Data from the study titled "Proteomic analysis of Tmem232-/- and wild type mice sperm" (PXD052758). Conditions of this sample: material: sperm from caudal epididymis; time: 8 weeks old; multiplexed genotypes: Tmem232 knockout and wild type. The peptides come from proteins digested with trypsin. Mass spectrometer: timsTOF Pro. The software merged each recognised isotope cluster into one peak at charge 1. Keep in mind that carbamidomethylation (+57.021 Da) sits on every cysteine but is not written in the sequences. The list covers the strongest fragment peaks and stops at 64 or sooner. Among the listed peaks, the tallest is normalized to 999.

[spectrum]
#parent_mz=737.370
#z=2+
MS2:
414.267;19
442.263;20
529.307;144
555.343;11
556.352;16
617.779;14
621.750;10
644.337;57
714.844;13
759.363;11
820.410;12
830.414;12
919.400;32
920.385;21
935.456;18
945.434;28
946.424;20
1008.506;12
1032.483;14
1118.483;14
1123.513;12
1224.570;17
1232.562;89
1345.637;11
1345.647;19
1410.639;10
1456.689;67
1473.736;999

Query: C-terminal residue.
R, arginine.

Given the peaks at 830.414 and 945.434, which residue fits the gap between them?
The two peaks differ by 115.020; this matches aspartate (D), residue mass 115.027.

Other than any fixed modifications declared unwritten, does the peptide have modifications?
Negative.

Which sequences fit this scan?
KIAELCDDPKER [99%]

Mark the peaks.
- y4, 529.307
- y5, 644.337
- y6, 759.363
- y7, 919.400
- y8, 1032.483
- y10, 1232.562
- y11, 1345.637
- b4, 442.263
- b5, 555.343
- b7, 830.414
- b8, 945.434
- parent, 1473.736